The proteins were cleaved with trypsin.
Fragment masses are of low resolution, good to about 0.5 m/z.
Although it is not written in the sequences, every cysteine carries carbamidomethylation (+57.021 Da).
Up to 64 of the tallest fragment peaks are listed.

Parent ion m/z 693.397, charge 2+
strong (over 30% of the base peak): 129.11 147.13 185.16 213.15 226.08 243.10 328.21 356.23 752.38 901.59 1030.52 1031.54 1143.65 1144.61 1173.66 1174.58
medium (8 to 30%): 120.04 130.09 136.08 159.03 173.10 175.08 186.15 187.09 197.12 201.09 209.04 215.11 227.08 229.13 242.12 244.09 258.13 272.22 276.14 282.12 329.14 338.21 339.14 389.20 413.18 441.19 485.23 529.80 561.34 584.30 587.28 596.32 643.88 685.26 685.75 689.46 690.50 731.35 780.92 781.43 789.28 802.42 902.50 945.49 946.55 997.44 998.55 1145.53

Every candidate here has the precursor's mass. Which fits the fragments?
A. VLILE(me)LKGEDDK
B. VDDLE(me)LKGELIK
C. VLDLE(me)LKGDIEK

Best fit: C

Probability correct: 90%
Peak labels: y1 +K 147.13, y2 +E 276.14, y3 +I 389.20, y5 +GD 561.34, y6 +K 689.46, y7 +L 802.42, y8 +E(me) 945.49, y9++ +L 529.80, y10 +D 1173.66, y11++ +L 643.88, b2 +VL 213.15, b3 +D 328.21, b4 +L 441.19, b5 +E(me) 584.30, b9 997.44, y1-H2O 129.11, y2-H2O 258.13, a2 185.16, y10 iso1 1174.58